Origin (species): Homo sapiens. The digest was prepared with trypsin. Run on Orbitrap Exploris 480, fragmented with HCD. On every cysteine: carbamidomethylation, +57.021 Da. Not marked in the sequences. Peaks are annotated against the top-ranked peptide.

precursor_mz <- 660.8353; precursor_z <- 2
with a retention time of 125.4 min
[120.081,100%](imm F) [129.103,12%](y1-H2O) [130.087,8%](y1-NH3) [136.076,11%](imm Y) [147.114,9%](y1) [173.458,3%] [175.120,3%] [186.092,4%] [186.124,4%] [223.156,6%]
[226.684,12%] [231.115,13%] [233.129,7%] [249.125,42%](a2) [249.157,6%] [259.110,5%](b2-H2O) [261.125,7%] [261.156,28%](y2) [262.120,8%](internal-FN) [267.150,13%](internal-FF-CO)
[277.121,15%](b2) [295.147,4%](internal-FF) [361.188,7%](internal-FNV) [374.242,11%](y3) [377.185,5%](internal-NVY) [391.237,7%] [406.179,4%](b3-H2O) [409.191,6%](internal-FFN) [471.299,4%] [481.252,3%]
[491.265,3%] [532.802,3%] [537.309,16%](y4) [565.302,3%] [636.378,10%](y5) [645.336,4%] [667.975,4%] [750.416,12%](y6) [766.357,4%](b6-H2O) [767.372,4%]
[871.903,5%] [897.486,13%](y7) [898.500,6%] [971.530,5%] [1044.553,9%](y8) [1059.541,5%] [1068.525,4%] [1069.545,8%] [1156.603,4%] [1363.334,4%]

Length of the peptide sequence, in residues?
Peptide length = 10 residues.

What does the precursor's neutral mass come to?
1319.656 Da = 2 × (m/z − 1.00728).

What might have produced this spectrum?
EFFFNVYINK, near certain, 99%